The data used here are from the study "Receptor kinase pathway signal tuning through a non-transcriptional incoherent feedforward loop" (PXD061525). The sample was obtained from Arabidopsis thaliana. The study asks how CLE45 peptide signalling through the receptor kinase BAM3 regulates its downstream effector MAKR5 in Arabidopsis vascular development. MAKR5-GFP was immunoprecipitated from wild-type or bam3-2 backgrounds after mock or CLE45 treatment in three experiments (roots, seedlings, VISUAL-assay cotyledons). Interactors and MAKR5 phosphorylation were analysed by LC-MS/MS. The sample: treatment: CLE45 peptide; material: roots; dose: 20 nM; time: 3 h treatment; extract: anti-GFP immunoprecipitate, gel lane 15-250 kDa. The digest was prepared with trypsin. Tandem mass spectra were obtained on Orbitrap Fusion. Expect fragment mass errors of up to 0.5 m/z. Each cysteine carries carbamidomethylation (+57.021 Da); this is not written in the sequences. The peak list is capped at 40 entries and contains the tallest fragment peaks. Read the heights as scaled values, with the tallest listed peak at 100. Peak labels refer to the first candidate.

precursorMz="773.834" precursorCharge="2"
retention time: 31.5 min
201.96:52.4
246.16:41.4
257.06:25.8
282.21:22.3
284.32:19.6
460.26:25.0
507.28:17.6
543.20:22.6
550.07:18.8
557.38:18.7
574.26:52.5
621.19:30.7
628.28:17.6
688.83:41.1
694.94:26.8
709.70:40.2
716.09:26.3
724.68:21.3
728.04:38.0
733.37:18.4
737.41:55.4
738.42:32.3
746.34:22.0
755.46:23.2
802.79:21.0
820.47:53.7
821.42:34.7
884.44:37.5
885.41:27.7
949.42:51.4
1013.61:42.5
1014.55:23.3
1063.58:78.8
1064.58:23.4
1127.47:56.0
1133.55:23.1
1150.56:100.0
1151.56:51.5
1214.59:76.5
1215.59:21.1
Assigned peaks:
| m/z | ion |
|---|---|
| 246.16 | y2 |
| 460.26 | y4 |
| 574.26 | y5 |
| 737.41 | y6 |
| 884.44 | y7 |
| 1013.61 | y8 |
| 507.28 | y8^2 |
| 1127.47 | y9 |
| 1214.59 | y10 |
| 201.96 | b3 |
| 557.38 | y5-NH3 |
| 738.42 | y6 isotope |
| 1014.55 | y8 isotope |
| 1215.59 | y10 isotope |
Candidates, best first: {"SGGMSNEM[+15.9949]YNTIAR": "99%"}
Chemical formula: C61H99N19O24S2
Bond coverage: 9 of 13
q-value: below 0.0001
Order not fixed by the main ion series: S1-G3, T11-I12, A13-R14